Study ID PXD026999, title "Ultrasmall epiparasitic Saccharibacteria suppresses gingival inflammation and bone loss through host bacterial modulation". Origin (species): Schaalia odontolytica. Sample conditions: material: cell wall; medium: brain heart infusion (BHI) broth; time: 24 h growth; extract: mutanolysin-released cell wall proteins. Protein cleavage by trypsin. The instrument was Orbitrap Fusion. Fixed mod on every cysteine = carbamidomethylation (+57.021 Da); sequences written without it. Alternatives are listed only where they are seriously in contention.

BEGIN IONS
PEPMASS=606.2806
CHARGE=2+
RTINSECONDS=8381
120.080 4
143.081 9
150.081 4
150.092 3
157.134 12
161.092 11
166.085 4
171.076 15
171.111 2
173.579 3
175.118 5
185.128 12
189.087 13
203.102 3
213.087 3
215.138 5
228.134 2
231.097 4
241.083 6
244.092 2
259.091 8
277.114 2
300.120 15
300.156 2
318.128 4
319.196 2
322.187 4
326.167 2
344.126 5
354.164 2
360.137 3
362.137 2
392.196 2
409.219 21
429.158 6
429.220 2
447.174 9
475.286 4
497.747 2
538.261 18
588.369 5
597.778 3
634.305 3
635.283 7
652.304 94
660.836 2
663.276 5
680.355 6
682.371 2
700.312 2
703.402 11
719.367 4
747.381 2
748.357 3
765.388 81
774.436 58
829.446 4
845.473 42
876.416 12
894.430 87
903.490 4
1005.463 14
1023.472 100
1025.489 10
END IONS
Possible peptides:
* STEEINESFR (prob. 99%)
PTMs: none | Calculated monoisotopic mass: 1210.5466 Da | Precursor error: +0.0 ppm | Matched intensity: 70% | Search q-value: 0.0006 | Observed mass: 1210.547 Da | Termini: one end was not made by the enzyme
Fragment ions:
m/z 120.080: immonium F
m/z 161.092: a2
m/z 171.076: b2-H2O
m/z 175.118: y1
m/z 189.087: b2
m/z 203.102: int. TE-CO
m/z 213.087: int. TE-H2O
m/z 228.134: int. IN
m/z 231.097: int. TE
m/z 241.083: int. EE-H2O
m/z 244.092: int. NE
m/z 259.091: int. EE
m/z 300.120: b3-H2O
m/z 318.128: b3
m/z 322.187: y2
m/z 360.137: int. TEE
m/z 392.196: y3-NH3
m/z 409.219: y3
m/z 429.158: b4-H2O
m/z 447.174: b4
m/z 538.261: y4
m/z 635.283: y5-NH3
m/z 652.304: y5
m/z 747.381: y6-H2O
m/z 748.357: y6-NH3
m/z 765.388: y6
m/z 876.416: y7-H2O
m/z 894.430: y7
m/z 1005.463: y8-H2O
m/z 1023.472: y8